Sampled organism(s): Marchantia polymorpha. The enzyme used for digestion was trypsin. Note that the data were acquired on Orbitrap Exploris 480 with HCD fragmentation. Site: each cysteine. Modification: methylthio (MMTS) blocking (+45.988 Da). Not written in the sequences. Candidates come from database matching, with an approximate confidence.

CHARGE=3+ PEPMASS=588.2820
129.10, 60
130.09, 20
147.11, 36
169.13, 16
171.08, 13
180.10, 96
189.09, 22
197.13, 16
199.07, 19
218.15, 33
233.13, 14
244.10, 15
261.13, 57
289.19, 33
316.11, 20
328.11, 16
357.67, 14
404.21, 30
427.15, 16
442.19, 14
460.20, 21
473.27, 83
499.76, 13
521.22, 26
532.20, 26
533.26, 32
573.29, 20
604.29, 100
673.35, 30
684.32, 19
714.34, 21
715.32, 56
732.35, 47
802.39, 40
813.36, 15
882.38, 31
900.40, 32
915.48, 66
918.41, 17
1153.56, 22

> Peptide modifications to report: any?
None.

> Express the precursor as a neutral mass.
By the relation M = (m/z − 1.00728) × 3, M is 1761.824 Da.

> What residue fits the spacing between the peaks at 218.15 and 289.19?
Delta = 71.04; match: alanine (A) (residue mass 71.04).

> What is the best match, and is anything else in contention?
ESELKDESLQAEDAAK
Chance of being right: 99%

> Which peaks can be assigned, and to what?
129.10: y1-H2O, 130.09: y1-NH3, 147.11: y1, 189.09: a2, 199.07: b2-H2O, 218.15: y2, 289.19: y3, 316.11: int AED, 328.11: b3-H2O, 357.67: y7-H2O^2+, 404.21: y4, 460.20: int KDES, 533.26: y5, 604.29: y6, 684.32: b6-H2O, 714.34: y7-H2O, 715.32: y7-NH3, 732.35: y7, 813.36: b7-H2O, 900.40: b8-H2O, 918.41: b8
Probably mixed in: IM[+15.9949]IEAEPGATK (2+, m/z 588.30): 261.13: b2, 473.27: y5, 673.35: y7, 802.39: y8, 915.48: y9